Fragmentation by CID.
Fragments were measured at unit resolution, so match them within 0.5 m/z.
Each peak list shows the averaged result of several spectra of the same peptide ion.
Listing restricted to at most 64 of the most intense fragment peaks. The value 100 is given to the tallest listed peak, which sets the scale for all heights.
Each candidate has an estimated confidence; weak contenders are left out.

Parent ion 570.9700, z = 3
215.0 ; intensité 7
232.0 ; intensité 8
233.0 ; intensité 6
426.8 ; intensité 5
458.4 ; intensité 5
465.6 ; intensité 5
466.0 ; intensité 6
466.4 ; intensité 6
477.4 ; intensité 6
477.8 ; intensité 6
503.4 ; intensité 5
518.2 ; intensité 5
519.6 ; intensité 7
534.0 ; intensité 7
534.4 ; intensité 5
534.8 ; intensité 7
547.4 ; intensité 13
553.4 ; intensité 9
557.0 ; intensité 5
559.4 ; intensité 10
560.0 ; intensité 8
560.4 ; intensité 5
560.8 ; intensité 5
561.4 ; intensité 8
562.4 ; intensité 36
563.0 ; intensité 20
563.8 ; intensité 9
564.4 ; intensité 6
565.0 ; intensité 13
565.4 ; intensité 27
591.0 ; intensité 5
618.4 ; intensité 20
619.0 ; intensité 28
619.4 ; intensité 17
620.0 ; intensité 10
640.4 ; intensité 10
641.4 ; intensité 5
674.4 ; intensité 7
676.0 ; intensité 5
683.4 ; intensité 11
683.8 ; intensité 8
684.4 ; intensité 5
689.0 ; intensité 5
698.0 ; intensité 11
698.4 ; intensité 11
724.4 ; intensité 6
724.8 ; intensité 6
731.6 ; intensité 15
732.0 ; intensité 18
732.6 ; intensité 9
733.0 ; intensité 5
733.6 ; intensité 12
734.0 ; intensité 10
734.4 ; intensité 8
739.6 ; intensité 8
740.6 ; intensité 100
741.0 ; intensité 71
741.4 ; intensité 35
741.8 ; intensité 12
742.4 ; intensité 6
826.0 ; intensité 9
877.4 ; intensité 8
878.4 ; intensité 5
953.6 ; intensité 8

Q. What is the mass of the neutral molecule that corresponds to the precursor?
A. In daltons, 1709.888, from (m/z − 1.00728) × 3.

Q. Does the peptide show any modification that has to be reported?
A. Yes - carbamidomethylation on C2.

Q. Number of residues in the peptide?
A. Residue count: 15.

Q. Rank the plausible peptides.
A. AC[+57.0215]NELGITLVHTNIR
Probability: 0.99

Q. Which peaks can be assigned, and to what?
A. 740.6 is y13++; 562.4 is y10++; 619.0 is y11++; 731.6 is y13-H2O++; 565.0 is parent-H2O+++; 547.4 is y14+++; 683.4 is y12++; 640.4 is y5; 553.4 is y10-H2O++; 739.6 is y6; 232.0 is b2; 953.6 is y8; 534.0 is y9++; 477.4 is y8++; 426.8 is y7++; 503.4 is y4

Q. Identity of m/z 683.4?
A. Peak m/z 683.4 -> y12++: the last 12 residues (ELGITLVHTNIR), charge 2+.

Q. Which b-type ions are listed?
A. b2.